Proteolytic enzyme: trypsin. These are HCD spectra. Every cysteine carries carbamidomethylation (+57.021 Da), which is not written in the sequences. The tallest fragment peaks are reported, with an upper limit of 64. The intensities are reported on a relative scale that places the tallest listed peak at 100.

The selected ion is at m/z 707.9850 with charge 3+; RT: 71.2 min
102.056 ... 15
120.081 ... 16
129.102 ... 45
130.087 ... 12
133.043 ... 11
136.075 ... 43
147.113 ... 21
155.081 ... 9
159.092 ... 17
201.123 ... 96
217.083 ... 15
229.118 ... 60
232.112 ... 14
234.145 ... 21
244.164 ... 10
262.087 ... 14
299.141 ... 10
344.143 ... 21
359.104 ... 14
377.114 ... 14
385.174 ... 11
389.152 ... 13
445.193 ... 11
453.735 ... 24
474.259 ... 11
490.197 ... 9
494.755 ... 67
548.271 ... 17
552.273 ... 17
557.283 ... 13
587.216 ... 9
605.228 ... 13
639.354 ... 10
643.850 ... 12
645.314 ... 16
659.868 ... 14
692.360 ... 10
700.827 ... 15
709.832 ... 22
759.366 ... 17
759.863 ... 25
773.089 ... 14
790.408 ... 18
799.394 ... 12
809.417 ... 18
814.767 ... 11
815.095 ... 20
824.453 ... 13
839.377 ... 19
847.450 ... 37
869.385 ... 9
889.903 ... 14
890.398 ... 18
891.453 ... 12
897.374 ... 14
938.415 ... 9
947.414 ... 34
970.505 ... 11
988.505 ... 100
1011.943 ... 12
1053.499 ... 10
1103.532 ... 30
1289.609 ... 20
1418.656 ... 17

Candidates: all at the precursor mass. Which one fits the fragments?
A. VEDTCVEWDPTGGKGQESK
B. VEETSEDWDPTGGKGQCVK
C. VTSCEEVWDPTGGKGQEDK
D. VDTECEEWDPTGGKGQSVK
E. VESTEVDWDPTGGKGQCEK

Choice A, VEDTCVEWDPTGGKGQESK. The b and y ion matches total 22 for A, 4 for B, 3 for C, 6 for D and 5 for E.

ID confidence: almost certain
Explained peaks: 988.505 y10, 201.123 a2, 494.755 y10²⁺, 229.118 b2, 129.102 y1-H2O, 947.414 y17²⁺, 1103.532 y11, 759.863 y14²⁺ M+1, 709.832 y13²⁺, 147.113 y1, 234.145 y2, 344.143 b3, 1289.609 y12, 839.377 y15²⁺, 890.398 y16²⁺ M+1, 790.408 y8, 759.366 y14²⁺, 1418.656 y13, 159.092 imm. W, 548.271 y5, 552.273 y11²⁺, 645.314 y12²⁺, 102.056 imm. E, 700.827 y13-H2O²⁺, 217.083 internal DT, 377.114 internal DTC, 359.104 internal DTC-H2O, 889.903 y16²⁺, 262.087 internal TC, 605.228 b5, 130.087 y1-NH3, 1011.943 y18²⁺, 891.453 y9, 445.193 b4, 970.505 y10-H2O, 133.043 imm. C(cam), 938.415 y17-H2O²⁺, 587.216 b5-H2O, 490.197 internal TCVE